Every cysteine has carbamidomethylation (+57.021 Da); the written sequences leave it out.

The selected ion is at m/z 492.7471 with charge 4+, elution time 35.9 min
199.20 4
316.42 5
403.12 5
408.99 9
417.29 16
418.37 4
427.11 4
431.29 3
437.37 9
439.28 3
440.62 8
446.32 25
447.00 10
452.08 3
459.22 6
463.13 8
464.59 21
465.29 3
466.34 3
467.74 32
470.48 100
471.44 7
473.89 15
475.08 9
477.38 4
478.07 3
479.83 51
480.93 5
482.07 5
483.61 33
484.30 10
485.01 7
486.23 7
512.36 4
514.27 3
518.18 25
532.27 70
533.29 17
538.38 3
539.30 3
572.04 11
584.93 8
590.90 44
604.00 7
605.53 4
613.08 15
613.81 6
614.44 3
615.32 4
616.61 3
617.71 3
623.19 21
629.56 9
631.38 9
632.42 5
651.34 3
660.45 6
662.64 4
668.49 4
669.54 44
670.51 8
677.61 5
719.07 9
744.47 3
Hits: unassigned
Neutral mass: 1966.959 Da

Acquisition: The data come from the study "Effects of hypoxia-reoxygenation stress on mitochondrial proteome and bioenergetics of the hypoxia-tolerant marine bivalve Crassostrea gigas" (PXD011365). Taxon: Magallana gigas. Sample conditions: material: gill mitochondria; extract: phosphoprotein-enriched mitochondrial proteins. The digest was prepared with trypsin. The fragmentation method was CID. Fragment tolerance: 0.5 m/z.